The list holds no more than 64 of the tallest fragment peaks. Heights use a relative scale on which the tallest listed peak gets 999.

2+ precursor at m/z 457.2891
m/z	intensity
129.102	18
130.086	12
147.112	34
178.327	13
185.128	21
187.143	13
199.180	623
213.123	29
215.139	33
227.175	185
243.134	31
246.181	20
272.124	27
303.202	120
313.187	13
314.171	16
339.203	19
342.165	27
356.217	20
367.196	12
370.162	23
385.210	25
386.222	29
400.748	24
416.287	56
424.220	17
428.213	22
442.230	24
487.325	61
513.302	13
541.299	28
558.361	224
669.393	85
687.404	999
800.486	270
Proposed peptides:
  LLEAAIGVK 0.99
Chemical formula: C42H76N10O12 | Monoisotopic mass: 912.5644 Da | Error: -0.8 ppm | Bond coverage: 8 of 8 | Observed mass: 912.564 Da | Order not fixed by the main ion series: none
Annotated peaks:
ion	m/z
y7	687.404
a2	199.180
y8	800.486
y6	558.361
b2	227.175
y3	303.202
y7-18	669.393
y5	487.325
y4	416.287
y1	147.112
int. LE-28	215.139
int. LE	243.134
int. EAA	272.124
int. LEAA	385.210
y8^2	400.748
int. AI	185.128
b3	356.217
y2	246.181
y1-18	129.102
int. LEA	314.171
int. AAIG	313.187
y1-17	130.086

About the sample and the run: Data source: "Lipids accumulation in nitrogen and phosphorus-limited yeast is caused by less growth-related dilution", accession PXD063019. Species listed for the study: Yarrowia lipolytica and Rhodotorula toruloides. Sample conditions: strain: IFO0880; material: cells; method: label-free data-dependent acquisition, Orbitrap Fusion Lumos. Enzyme: trypsin. How were the ions fragmented? By HCD.